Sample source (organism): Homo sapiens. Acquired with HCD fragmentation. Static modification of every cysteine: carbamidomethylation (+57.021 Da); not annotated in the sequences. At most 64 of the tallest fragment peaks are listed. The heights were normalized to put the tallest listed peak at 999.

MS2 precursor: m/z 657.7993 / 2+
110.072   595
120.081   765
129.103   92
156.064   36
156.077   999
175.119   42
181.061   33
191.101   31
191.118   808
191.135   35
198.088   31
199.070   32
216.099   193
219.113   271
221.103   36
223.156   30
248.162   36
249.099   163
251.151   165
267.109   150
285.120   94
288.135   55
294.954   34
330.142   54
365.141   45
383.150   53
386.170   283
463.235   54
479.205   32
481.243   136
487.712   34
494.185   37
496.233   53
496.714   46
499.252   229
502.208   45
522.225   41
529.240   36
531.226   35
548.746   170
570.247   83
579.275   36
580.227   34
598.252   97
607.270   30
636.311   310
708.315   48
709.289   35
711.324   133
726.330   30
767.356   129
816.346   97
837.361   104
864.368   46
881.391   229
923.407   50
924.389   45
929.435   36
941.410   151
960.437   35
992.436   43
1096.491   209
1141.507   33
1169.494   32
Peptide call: AFSQNMHLTEH, probability 99%
Chemical formula: C56H83N17O18S
Matched intensity: 78%
Cleavages seen: 8 of 10
Protein's organism: Homo sapiens
Residues whose order the peaks leave open: A1-F2, S3-Q4
Fragment ions: 156.077 [y1 +H], 285.120 [y2 +E], 386.170 [y3 +T], 499.252 [y4 +L], 636.311 [y5 +H], 767.356 [y6 +M], 881.391 [y7 +N], 1096.491 [y9 +SQ], 548.746 [y9(2+)], 219.113 [b2 +AF], 816.346 [b7], 929.435 [b8 +L], 267.109 [y2-H2O], 481.243 [y4-H2O], 864.368 [y7-NH3], 992.436 [y8-NH3], 496.714 [y8-NH3(2+)], 288.135 [b3-H2O], 531.226 [b5-NH3], 1141.507 [b10-H2O], 191.118 [a2], 198.088 [SQ-H2O internal], 216.099 [SQ internal], 223.156 [HL-CO internal], 251.151 [HL internal], 330.142 [SQN internal], 383.150 [NMH internal], 496.233 [NMHL internal], 110.072 [immonium H], 120.081 [immonium F]